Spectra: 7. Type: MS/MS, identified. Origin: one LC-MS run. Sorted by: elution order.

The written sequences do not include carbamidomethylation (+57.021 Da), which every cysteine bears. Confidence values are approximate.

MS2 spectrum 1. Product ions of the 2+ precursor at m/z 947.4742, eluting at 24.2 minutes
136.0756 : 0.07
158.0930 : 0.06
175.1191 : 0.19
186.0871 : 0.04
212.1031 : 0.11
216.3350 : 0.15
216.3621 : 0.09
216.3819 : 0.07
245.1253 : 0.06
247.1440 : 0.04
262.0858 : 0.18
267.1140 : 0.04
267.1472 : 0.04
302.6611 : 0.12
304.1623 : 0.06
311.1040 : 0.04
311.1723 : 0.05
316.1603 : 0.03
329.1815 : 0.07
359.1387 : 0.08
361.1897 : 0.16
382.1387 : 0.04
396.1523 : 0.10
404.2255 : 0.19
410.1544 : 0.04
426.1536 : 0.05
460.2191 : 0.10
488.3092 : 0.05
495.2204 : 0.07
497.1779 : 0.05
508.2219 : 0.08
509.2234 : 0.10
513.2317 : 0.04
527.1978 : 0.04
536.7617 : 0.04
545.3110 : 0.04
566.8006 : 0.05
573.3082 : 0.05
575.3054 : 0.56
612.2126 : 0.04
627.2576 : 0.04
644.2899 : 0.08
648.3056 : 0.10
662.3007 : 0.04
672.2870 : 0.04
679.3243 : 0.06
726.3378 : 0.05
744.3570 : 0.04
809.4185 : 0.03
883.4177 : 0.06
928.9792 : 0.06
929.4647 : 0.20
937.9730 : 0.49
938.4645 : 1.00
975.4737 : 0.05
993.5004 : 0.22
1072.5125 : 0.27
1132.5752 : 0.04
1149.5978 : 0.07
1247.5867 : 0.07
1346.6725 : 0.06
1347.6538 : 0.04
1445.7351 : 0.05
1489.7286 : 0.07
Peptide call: QGSGTVVDRPSLYEAASR as its M+1 isotope (0.90)
PTMs: none
Bond coverage: 6 of 17
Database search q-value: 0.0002
Order not fixed by the main ion series: Q1-G2, S3-D8, P10-S11, L12-E14, A15-S17
Identified fragments:
175.1191  y1
404.2255  y4
809.4185  y7
993.5004  y9
1149.5978  y10
575.3054  y10^2
186.0871  b2
744.3570  b8
1489.7286  b14
316.1603  y3-NH3
1132.5752  y10-NH3
1346.6725  y12-NH3
1445.7351  y13-NH3
513.2317  b6-NH3
726.3378  b8-H2O
158.0930  a2
245.1253  a3
937.9730  parent-H2O^2
938.4645  parent-NH3^2
136.0756  imm. Y

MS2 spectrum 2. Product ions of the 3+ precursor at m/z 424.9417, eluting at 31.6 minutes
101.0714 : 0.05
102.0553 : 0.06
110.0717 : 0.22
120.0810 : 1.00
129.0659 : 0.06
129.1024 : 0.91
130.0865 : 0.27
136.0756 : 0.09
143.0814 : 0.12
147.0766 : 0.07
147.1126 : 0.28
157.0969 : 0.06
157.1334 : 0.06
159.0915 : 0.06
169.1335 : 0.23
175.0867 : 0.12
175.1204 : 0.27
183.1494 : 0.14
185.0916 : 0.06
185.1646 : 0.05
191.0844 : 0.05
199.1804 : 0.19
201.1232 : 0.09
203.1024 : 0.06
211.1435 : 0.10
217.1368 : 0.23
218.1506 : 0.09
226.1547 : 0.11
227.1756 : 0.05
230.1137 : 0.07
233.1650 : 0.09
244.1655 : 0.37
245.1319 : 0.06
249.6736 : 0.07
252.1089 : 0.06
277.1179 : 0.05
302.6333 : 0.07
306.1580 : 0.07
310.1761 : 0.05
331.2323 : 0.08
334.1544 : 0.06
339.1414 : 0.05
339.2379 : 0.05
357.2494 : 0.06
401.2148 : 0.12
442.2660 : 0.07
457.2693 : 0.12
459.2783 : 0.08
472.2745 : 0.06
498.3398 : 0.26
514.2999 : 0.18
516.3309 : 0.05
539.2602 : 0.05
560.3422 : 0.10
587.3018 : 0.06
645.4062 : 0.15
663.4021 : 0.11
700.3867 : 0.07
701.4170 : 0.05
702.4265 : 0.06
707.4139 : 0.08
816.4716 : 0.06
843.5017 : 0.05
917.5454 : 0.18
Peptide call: IIKPLFTQLAK as its M+1 isotope (0.99)
PTMs: none
Bond coverage: 7 of 10
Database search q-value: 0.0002
Order not fixed by the main ion series: P4-L5, T7-Q8
Identified fragments:
147.1126  y1
218.1506  y2
331.2323  y3
560.3422  y5
707.4139  y6
917.5454  y8
459.2783  y8^2
227.1756  b2
129.1024  y1-H2O
130.0865  y1-NH3
201.1232  y2-NH3
442.2660  y4-NH3
169.1335  b3-H2O^2
199.1804  a2
339.2379  int. IKP
101.0714  imm. Q
120.0810  imm. F

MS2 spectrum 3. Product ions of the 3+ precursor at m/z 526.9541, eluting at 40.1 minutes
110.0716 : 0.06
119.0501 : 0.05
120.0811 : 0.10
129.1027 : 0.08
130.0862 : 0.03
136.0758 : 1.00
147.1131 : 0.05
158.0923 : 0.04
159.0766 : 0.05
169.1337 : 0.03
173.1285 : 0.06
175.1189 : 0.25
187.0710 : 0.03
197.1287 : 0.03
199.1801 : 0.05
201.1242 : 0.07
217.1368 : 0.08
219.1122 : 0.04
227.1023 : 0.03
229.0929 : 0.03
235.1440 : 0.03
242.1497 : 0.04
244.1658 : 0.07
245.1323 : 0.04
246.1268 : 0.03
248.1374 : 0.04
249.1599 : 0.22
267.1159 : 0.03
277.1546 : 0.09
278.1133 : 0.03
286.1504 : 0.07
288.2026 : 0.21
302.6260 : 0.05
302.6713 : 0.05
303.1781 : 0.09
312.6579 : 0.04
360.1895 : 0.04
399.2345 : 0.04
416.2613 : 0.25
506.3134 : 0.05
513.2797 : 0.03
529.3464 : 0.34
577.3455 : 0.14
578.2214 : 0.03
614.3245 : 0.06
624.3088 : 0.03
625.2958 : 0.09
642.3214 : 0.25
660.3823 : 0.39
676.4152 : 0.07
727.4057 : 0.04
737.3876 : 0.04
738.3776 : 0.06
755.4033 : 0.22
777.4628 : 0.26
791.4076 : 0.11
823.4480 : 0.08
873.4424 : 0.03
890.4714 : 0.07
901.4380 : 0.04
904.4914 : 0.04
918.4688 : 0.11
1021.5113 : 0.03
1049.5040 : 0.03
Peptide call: QLRDELYMLLQR as its M+1 isotope (0.99)
PTMs: none
Bond coverage: 9 of 11
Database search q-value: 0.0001
Order not fixed by the main ion series: Q1-L2, R3-D4
Identified fragments:
175.1189  y1
303.1781  y2
416.2613  y3
529.3464  y4
660.3823  y5
823.4480  y6
242.1497  b2
513.2797  b4
642.3214  b5
755.4033  b6
918.4688  b7
1049.5040  b8
158.0923  y1-NH3
286.1504  y2-NH3
399.2345  y3-NH3
248.1374  b4-H2O^2
624.3088  b5-H2O
625.2958  b5-NH3
312.6579  b5-H2O^2
737.3876  b6-H2O
738.3776  b6-NH3
901.4380  b7-NH3
614.3245  a5
727.4057  a6
890.4714  a7
1021.5113  a8
217.1368  int. ML-CO
245.1323  int. ML
249.1599  int. LY-CO
277.1546  int. LY
136.0758  imm. Y

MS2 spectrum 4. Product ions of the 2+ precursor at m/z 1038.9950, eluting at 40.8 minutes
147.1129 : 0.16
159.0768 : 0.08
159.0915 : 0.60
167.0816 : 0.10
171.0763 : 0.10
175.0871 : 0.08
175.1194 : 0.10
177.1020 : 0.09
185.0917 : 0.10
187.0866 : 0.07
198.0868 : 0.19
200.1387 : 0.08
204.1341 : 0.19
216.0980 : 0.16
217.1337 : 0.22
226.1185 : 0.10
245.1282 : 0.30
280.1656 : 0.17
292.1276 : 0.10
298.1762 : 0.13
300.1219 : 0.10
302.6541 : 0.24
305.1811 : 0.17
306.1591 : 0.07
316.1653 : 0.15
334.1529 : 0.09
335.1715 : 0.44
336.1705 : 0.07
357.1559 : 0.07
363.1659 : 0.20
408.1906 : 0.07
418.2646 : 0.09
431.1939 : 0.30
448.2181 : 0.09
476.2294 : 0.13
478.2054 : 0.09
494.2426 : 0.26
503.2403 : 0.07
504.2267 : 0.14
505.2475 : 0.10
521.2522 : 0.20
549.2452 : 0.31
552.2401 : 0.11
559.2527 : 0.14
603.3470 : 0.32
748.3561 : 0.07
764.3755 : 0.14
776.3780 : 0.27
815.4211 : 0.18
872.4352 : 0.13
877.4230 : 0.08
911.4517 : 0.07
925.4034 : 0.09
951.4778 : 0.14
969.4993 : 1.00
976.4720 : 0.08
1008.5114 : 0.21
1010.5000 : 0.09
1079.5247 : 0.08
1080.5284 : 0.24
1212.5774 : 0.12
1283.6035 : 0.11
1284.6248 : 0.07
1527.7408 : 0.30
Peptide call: ASGFWPFADQPGPDGQLTGK as its M+1 isotope (0.99)
PTMs: none
Bond coverage: 12 of 19
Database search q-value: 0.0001
Order not fixed by the main ion series: A1-S2, P6-A8, D9-Q10, P11-G12, P13-D14, G15-Q16
Identified fragments:
147.1129  y1
204.1341  y2
305.1811  y3
418.2646  y4
603.3470  y6
815.4211  y8
969.4993  y10
1212.5774  y12
1527.7408  y15
764.3755  y15^2
159.0768  b2
216.0980  b3
363.1659  b4
549.2452  b5
951.4778  y10-H2O
1080.5284  y11-NH3
198.0868  b3-H2O
335.1715  a4
521.2522  a5
217.1337  int. PF-CO
226.1185  int. QP
245.1282  int. PF
292.1276  int. SGF
306.1591  int. FW-CO
316.1653  int. PFA
334.1529  int. FW
431.1939  int. PFAD
478.2054  int. SGFW
552.2401  int. PGPDGQ
559.2527  int. PFADQ
159.0915  imm. W

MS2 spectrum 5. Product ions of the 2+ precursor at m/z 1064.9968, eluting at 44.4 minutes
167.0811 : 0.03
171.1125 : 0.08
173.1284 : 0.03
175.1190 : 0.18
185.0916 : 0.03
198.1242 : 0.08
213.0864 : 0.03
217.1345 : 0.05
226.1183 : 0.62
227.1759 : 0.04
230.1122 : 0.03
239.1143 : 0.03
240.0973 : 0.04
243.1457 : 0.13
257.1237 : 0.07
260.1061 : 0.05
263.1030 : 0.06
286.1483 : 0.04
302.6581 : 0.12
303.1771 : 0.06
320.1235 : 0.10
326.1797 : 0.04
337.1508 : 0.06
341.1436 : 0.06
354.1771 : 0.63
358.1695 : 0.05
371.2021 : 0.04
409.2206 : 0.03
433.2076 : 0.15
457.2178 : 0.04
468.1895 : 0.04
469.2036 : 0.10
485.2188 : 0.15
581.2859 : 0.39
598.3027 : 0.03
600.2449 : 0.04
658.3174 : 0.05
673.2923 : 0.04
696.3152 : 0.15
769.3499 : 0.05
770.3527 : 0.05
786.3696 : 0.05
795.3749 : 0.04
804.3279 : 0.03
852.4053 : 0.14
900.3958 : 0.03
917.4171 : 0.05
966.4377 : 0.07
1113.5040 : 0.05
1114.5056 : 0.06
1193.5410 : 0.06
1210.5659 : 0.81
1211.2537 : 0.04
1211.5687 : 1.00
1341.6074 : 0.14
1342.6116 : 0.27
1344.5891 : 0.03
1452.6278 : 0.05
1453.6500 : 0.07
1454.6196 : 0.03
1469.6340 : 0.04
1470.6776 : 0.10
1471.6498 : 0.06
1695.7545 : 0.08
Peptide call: IGFDPQQMPFNGVDFMQR as its M+2 isotope (0.99)
PTMs: none
Bond coverage: 13 of 17
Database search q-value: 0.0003
Order not fixed by the main ion series: I1-G2, F3-D4, P5-Q6, F15-M16
Identified fragments:
175.1190  y1
303.1771  y2
581.2859  y4
696.3152  y5
795.3749  y6
852.4053  y7
966.4377  y8
1113.5040  y9
1210.5659  y10
1341.6074  y11
171.1125  b2
433.2076  b4
658.3174  b6
786.3696  b7
917.4171  b8
286.1483  y2-NH3
1193.5410  y10-NH3
1452.6278  y12-NH3
769.3499  b7-NH3
900.3958  b8-NH3
320.1235  int. GFD
341.1436  int. DPQ
354.1771  int. PQQ
469.2036  int. DPQQ
485.2188  int. PQQM
770.3527  b7-NH3+i
1114.5056  y9+i
1211.5687  y10+i
1342.6116  y11+i

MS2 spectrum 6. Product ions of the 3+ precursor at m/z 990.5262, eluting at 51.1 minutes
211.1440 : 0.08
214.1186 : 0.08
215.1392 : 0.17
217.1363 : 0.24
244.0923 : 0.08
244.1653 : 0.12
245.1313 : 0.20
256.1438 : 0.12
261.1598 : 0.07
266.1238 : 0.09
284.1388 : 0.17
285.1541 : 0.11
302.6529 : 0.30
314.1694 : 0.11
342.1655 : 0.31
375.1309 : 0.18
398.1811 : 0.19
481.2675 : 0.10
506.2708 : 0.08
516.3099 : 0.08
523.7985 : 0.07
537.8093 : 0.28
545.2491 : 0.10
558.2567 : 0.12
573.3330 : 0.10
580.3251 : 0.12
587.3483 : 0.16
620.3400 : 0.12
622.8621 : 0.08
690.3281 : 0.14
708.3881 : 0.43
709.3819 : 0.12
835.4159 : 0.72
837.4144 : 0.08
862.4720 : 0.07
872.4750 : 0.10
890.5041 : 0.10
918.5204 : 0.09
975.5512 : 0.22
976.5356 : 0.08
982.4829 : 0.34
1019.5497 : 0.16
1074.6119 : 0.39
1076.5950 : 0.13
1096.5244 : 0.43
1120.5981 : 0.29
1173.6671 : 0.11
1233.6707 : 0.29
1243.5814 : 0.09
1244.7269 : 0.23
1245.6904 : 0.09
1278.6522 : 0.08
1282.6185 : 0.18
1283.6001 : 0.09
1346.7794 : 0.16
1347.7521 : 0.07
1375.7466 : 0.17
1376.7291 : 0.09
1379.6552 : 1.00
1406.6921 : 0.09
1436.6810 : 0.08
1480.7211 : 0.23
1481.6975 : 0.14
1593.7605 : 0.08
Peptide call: LMVVHQPIGVVAMITPWNFPLSMMTR as its M+1 isotope (0.90)
PTMs: none
Bond coverage: 15 of 25
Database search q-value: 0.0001
Order not fixed by the main ion series: L1-M2, V3-H5, P7-I8, P20-R26
Identified fragments:
835.4159  y7
982.4829  y8
1096.5244  y9
1282.6185  y10
1379.6552  y11
690.3281  y11^2
1480.7211  y12
1593.7605  y13
245.1313  b2
580.3251  b5
708.3881  b6
918.5204  b8
975.5512  b9
1074.6119  b10
537.8093  b10^2
1173.6671  b11
587.3483  b11^2
1244.7269  b12
622.8621  b12^2
1375.7466  b13
217.1363  a2
211.1440  int. PI
215.1392  int. IT
256.1438  int. PW-CO
266.1238  int. HQ
284.1388  int. PW
398.1811  int. PWN
545.2491  int. PWNF

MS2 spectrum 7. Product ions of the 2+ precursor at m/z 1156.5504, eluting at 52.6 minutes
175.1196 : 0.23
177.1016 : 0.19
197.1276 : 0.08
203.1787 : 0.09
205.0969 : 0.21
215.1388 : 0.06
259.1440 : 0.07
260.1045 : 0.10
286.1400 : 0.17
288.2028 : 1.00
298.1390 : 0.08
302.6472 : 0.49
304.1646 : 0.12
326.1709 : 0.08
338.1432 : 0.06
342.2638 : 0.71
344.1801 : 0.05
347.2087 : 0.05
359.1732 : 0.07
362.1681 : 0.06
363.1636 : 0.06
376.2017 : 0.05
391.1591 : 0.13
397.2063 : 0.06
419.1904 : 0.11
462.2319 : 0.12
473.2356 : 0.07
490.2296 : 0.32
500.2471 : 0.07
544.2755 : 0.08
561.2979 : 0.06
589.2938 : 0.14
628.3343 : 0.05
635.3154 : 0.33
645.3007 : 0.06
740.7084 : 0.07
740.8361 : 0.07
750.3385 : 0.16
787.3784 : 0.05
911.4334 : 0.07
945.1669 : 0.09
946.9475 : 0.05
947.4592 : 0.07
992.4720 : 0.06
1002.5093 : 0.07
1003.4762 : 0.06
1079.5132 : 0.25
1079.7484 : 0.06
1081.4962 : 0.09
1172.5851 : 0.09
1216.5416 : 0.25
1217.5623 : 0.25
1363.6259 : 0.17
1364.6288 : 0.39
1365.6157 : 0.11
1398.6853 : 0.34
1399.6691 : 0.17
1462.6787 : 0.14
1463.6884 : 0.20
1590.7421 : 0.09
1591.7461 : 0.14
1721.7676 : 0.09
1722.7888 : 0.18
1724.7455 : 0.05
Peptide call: GFVDAVMQVFHSLEDMTDLR as its M+2 isotope (0.95)
PTMs: none
Bond coverage: 15 of 19
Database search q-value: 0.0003
Order not fixed by the main ion series: G1-F2, L13-E14, M16-D18
Identified fragments:
175.1196  y1
288.2028  y2
635.3154  y5
750.3385  y6
992.4720  y8
1079.5132  y9
1216.5416  y10
1363.6259  y11
1462.6787  y12
1590.7421  y13
1721.7676  y14
205.0969  b2
304.1646  b3
419.1904  b4
490.2296  b5
589.2938  b6
947.4592  b9
787.3784  y13-NH3^2
177.1016  a2
462.2319  a5
561.2979  a6
260.1045  int. MQ
286.1400  int. VDA
359.1732  int. VMQ
362.1681  int. FVD
1364.6288  y11+i
1463.6884  y12+i
1591.7461  y13+i

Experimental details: Sampled organism(s): Echinococcus multilocularis. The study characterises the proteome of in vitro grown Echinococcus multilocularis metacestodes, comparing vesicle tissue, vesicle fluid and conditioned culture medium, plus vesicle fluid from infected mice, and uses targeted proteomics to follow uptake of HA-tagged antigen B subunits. The sample: material: metacestode vesicle tissue; method: nanoLC C18, Q Exactive, data-dependent label-free. Digest: trypsin. Method used for fragmentation: HCD.